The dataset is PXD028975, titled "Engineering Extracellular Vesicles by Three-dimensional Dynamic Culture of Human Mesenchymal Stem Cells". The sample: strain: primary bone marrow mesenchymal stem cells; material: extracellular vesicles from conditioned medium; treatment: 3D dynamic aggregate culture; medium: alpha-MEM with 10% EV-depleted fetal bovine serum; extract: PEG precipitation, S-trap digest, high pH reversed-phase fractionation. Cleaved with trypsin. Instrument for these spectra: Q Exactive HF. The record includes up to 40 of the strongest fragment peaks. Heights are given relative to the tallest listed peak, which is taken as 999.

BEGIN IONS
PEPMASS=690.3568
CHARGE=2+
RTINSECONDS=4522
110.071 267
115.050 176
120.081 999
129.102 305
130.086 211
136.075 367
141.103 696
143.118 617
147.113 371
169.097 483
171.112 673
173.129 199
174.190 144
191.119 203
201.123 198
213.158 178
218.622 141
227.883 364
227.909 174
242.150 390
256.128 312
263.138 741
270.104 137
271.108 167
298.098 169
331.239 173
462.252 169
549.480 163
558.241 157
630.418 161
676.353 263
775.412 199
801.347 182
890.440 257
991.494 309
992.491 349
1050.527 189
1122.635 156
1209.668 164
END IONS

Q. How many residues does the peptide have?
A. The peptide is 13 residues long.

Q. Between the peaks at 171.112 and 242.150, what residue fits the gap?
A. For a gap of 71.038, the match is alanine (A), with residue mass 71.037.

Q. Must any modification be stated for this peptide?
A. None.

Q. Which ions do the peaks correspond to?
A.
ion	m/z
y1	147.113
y4	462.252
y6	676.353
y7	775.412
y8	890.440
y9	991.494
b2	171.112
b3	242.150
y1-H2O	129.102
y1-NH3	130.086
a2	143.118
immonium F	120.081
y9 isotope	992.491

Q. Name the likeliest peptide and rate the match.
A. GLAFTDVDVDSIK 99%

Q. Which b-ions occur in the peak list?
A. b2 and b3.

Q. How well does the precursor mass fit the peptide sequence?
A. The calculated value is m/z 690.3563, and the resulting error is +0.8 ppm.